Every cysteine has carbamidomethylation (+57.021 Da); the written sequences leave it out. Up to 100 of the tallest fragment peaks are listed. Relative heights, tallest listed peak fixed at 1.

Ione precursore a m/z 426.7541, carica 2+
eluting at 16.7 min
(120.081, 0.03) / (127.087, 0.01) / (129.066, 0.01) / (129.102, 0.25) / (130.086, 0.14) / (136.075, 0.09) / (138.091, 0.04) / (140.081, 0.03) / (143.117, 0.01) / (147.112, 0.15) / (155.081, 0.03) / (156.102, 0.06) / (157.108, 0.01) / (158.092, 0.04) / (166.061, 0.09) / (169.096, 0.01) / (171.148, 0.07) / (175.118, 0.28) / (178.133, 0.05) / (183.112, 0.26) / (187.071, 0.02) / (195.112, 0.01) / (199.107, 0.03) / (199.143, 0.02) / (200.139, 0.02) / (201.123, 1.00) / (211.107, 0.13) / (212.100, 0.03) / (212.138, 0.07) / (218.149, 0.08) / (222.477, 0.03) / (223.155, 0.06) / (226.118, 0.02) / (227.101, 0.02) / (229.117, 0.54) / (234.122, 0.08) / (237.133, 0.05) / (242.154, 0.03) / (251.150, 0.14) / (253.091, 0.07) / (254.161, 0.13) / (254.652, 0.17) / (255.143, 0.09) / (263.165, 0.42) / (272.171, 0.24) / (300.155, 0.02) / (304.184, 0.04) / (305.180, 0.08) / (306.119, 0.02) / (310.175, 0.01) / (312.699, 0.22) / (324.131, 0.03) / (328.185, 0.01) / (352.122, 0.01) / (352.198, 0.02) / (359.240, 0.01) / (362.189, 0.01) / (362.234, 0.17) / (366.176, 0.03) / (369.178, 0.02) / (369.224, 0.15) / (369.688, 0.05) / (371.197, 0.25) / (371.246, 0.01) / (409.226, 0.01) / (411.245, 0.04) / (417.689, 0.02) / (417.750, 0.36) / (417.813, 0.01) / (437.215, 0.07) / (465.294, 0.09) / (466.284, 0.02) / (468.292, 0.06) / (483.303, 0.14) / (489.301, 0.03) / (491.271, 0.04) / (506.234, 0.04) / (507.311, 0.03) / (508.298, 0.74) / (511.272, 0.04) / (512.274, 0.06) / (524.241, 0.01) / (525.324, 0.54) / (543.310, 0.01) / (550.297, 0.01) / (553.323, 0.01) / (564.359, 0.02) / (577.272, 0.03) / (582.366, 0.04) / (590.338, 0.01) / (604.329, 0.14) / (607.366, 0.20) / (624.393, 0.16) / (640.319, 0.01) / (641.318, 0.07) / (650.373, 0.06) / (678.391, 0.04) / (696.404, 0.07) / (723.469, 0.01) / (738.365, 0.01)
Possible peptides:
#1 EVVPRPR (confidence 60%)
Precursor neutral mass: 851.494 Da
Peaks accounted for: 201.123 = a2 | 508.298 = y4-NH3 | 229.117 = b2 | 525.324 = y4 | 263.165 = y4²⁺ | 417.750 = precursor-H2O²⁺ | 175.118 = y1 | 272.171 = y2 | 312.699 = y5²⁺ | 607.366 = y5-NH3 | 254.652 = y4-NH3²⁺ | 362.234 = y6²⁺ | 624.393 = y5 | 254.161 = y2-H2O | 211.107 = b2-H2O | 255.143 = y2-NH3 | 171.148 = internal VV-CO | 411.245 = y3-NH3 | 158.092 = y1-NH3 | 304.184 = y5-NH3²⁺ | 678.391 = b6 | 507.311 = y4-H2O | 199.143 = internal VV | 328.185 = b3 | 310.175 = b3-H2O | 157.108 = y1-H2O
Likely interfering peptide: LHDALSAK (2+, m/z 427.74): 147.112 = y1 | 218.149 = y2 | 251.150 = b2 | 305.180 = y3 | 366.176 = b3 | 437.215 = b4 | 489.301 = y5 | 550.297 = b5 | 604.329 = y6

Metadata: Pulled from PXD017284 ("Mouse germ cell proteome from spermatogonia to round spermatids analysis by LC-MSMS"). In terms of species, the sample is from Mus musculus. Experimental condition: material: male germ cells; fraction: fraction 2. Digested with trypsin. Instrument and fragmentation method: Q Exactive HF, HCD.